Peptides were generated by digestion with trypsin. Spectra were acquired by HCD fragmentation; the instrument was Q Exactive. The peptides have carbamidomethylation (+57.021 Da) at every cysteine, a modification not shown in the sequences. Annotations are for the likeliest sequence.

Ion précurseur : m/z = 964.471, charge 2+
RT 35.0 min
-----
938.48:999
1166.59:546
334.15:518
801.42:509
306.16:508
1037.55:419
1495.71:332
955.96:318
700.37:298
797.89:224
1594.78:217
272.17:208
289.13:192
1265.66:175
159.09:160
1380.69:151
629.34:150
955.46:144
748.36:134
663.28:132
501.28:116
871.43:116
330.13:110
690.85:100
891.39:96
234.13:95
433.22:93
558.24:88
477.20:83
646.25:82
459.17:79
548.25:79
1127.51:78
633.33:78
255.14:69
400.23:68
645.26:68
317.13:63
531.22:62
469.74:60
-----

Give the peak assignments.
y2 at 272.17, y3 at 400.23, y4 at 501.28, y5 at 629.34, y6 at 700.37, y7 at 801.42, y8 at 938.48, y8^2+ at 469.74, y9 at 1037.55, y10 at 1166.59, y11 at 1265.66, y11^2+ at 633.33, y12 at 1380.69, y12^2+ at 690.85, y13 at 1495.71, y13^2+ at 748.36, y14 at 1594.78, y14^2+ at 797.89, y15^2+ at 871.43, b2 at 334.15, b3 at 433.22, b4 at 548.25, b5 at 663.28, b7 at 891.39, b9 at 1127.51, y2-NH3 at 255.14, b5-H2O at 645.26, a2 at 306.16, parent-H2O^2+ at 955.46, parent-NH3^2+ at 955.96, int. VDD at 330.13, int. DDVE at 459.17, int. FVDD at 477.20, imm(W) at 159.09

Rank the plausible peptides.
- WFVDDVEVHTAQTQPR: 99%

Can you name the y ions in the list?
y2, y3, y4, y5, y6, y7, y8, y9, y10, y11, y12, y13, y14 and y15.